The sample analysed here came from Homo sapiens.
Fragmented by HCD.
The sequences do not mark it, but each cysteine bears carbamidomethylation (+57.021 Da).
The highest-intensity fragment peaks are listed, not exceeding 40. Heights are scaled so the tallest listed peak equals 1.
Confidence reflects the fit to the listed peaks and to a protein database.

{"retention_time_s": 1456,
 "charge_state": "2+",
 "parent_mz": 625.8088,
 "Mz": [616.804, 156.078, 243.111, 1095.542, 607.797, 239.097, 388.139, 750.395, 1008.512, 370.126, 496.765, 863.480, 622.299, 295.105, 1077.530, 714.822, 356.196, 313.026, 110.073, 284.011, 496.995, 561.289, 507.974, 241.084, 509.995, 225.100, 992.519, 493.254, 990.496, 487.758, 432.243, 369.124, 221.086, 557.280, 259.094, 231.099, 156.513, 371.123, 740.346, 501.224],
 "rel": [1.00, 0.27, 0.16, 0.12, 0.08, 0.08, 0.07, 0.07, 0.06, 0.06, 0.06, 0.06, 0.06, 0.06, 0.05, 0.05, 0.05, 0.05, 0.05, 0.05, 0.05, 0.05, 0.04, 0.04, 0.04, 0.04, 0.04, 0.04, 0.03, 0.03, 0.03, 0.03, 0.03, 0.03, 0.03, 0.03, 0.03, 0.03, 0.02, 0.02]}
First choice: EEELKEHLSH
Estimated confidence: secure
Chemical formula: C53H83N15O20
Bond coverage: 9 of 9
Neutral mass: 1249.603 Da
Residues the ladder does not order: none
Ion assignments: {"H immonium": 110.07, "y1": 156.08, "y2-H2O": 225.10, "a2": 231.10, "b2-H2O": 241.08, "y2": 243.11, "b2": 259.09, "y3": 356.20, "b3-H2O": 370.13, "b3": 388.14, "y7++": 432.24, "y8-H2O++": 487.76, "y4": 493.25, "y8++": 496.77, "b4": 501.22, "y9++": 561.29, "precursor-H2O++": 616.80, "y5": 622.30, "b6-H2O": 740.35, "y6": 750.40, "y7": 863.48, "b8-H2O": 990.50, "y8": 992.52, "b8": 1008.51, "b9-H2O": 1077.53, "b9": 1095.54}